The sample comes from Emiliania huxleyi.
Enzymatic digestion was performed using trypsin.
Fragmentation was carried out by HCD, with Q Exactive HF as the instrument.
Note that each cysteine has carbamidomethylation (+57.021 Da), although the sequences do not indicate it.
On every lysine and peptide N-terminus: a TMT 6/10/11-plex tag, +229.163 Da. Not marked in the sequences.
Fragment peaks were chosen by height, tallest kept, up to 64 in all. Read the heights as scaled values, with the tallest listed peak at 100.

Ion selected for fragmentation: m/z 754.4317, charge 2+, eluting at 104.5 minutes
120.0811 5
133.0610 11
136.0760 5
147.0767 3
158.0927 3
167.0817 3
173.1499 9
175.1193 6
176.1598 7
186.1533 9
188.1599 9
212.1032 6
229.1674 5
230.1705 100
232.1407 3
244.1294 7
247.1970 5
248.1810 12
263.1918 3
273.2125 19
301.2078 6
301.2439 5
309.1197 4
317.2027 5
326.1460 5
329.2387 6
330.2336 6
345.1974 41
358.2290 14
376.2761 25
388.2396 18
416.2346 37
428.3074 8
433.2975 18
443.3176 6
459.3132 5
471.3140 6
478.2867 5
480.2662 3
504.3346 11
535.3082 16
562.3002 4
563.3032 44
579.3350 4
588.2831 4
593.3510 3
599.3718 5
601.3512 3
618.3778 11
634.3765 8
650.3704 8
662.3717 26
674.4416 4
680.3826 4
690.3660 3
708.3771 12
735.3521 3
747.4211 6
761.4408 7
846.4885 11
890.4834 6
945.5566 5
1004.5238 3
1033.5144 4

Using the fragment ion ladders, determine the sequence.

The precursor ion (m/z 754.4317, charge 2+) has a neutral mass of 1506.849 Da.

y series (read from the C-terminus; start 19.018, water plus a proton):
y1 376.2761: +357.2583 = K(+229.16)
y2 433.2975: +57.0214 = G
y3 504.3346: +71.0371 = A
y4 618.3778: +114.0432 = N
y5 747.4211: +129.0433 = E
y6 846.4885: +99.0674 = V
y7 945.5566: +99.0681 = V
Going from the last y ion to the whole peptide (MH+): 562.30 = a gap that fits F + W, after taking off the terminal +229.16 (order open)

The b series is read from the N-terminus and starts from a proton (1.007):
b1 345.1974: +344.1901 = D with the terminal +229.16
b2 416.2346: +71.0372 = A
b3 563.3032: +147.0686 = F
b4 662.3717: +99.0685 = V
b5 761.4408: +99.0691 = V
b6 890.4834: +129.0426 = E
b7 1004.5238: +114.0404 = N
Last b ion to MH+ minus water: 485.32 = a gap that fits K(+229.16) + Q (order open)

DAFVVENAGK matches; calculated mass 1506.845 Da.

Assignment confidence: 99%
Fragment ions:
| m/z | ion |
|---|---|
| 376.2761 | y1 |
| 433.2975 | y2 |
| 504.3346 | y3 |
| 618.3778 | y4 |
| 747.4211 | y5 |
| 846.4885 | y6 |
| 945.5566 | y7 |
| 345.1974 | b1 |
| 416.2346 | b2 |
| 563.3032 | b3 |
| 662.3717 | b4 |
| 761.4408 | b5 |
| 890.4834 | b6 |
| 1004.5238 | b7 |
| 601.3512 | y4-NH3 |
| 317.2027 | a1 |
| 388.2396 | a2 |
| 535.3082 | a3 |
| 634.3765 | a4 |
| 120.0811 | F immonium |
| 230.1705 | tag ion |
Likely co-fragmented peptide: DNEFVAQVK, 2+, precursor 754.43. Ions: b3 588.2831, y4 674.4416, b4 735.3521, b7 1033.5144